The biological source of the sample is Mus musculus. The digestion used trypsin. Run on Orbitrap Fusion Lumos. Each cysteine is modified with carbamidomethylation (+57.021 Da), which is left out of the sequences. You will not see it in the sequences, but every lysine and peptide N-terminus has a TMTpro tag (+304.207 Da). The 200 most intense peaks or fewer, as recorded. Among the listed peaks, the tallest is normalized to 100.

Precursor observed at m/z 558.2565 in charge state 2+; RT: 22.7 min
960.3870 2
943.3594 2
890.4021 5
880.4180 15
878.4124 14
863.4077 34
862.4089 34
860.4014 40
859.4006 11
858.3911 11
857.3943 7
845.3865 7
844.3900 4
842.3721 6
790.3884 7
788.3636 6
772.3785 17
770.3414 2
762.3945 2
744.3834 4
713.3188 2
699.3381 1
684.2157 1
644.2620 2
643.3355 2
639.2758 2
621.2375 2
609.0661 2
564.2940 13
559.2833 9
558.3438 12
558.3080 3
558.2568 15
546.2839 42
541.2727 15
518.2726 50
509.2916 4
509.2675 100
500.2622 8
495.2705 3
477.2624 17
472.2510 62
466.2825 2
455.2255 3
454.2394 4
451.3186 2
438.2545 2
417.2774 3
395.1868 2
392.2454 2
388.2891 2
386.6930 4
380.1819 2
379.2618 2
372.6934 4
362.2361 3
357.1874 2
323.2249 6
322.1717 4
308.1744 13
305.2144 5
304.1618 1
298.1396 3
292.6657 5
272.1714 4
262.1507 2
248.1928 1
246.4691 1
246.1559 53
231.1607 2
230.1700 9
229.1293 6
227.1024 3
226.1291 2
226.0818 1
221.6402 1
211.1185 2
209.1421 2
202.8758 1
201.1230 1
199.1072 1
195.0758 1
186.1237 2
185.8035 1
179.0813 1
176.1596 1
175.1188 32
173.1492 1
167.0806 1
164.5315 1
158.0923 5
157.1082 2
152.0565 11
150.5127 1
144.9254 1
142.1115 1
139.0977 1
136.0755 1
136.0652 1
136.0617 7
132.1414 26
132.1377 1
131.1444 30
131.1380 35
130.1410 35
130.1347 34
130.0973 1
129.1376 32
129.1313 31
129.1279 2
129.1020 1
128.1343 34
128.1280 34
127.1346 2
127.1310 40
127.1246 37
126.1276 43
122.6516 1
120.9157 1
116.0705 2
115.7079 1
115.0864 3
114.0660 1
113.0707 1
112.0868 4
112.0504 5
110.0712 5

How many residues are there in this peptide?
7 residues.

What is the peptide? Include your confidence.
GDS(+79.97)PEAR, 99%

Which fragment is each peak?
R-NH3 immonium = 112.0868; reporter = 126.1276; reporter = 127.1246; reporter = 127.1310; reporter = 127.1346; reporter = 128.1280; reporter = 128.1343; reporter = 129.1279; reporter = 129.1313; reporter = 129.1376; reporter = 130.1347; reporter = 130.1410; reporter = 131.1380; reporter = 131.1444; reporter = 132.1377; reporter = 132.1414; y1-H2O = 157.1082; y1-NH3 = 158.0923; y1 = 175.1188; int(PE-CO) = 199.1072; int(PE) = 227.1024; y2-NH3 = 229.1293; y2 = 246.1559; int(PEA) = 298.1396; whole tag = 305.2144; y3-H2O = 357.1874; b1 = 362.2361; y4-H2O = 454.2394; y4-NH3 = 455.2255; y4 = 472.2510; b2 = 477.2624; parent-H3PO4++ = 509.2675; y5-H3PO4 = 541.2727; b3-H3PO4 = 546.2839; parent++ = 558.2568; y5-H2O = 621.2375; b4-H3PO4 = 643.3355; b3 = 644.2620; b5-H3PO4 = 772.3785

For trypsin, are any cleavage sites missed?
None present.

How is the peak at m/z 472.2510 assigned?
The ion y4 accounts for m/z 472.2510: the last 4 residues (PEAR), charge 1+.